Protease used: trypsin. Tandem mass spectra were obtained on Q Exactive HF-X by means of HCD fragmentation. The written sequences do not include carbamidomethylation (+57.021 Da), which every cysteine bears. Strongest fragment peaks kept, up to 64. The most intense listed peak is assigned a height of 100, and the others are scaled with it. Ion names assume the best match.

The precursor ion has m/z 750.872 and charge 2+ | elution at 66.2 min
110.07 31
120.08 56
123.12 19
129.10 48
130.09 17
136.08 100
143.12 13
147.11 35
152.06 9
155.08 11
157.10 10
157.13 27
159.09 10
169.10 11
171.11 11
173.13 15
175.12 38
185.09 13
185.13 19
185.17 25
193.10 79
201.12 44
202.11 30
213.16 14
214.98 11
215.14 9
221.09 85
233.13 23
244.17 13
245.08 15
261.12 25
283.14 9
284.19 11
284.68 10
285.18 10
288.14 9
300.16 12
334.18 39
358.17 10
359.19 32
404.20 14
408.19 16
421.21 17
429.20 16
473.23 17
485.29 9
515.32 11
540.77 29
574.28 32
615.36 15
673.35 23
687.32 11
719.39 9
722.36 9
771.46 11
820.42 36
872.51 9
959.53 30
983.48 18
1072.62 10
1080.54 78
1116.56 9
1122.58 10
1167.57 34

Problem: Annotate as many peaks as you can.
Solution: 147.11 = y1 | 359.19 = y3 | 473.23 = y4 | 574.28 = y5 | 673.35 = y6 | 820.42 = y7 | 983.48 = y8 | 1080.54 = y9 | 540.77 = y9(2+) | 1167.57 = y10 | 722.36 = y12(2+) | 221.09 = b2 | 334.18 = b3 | 421.21 = b4 | 129.10 = y1-H2O | 130.09 = y1-NH3 | 193.10 = a2 | 157.10 = int(SP-CO) | 173.13 = int(LS-CO) | 185.09 = int(SP) | 201.12 = int(LS) | 233.13 = int(PY-CO) | 261.12 = int(PY) | 408.19 = int(PYF) | 120.08 = immonium F | 136.08 = immonium Y

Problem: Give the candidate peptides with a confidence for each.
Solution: GYLSPYFVTNPDK - 0.99
Further peaks fit a co-eluting peptide: AIDEISTGVGNVLGR/2 at m/z 750.90, with 175.12 = y1 | 185.13 = b2 | 300.16 = b3 | 429.20 = b4 | 959.53 = y10 | 1072.62 = y11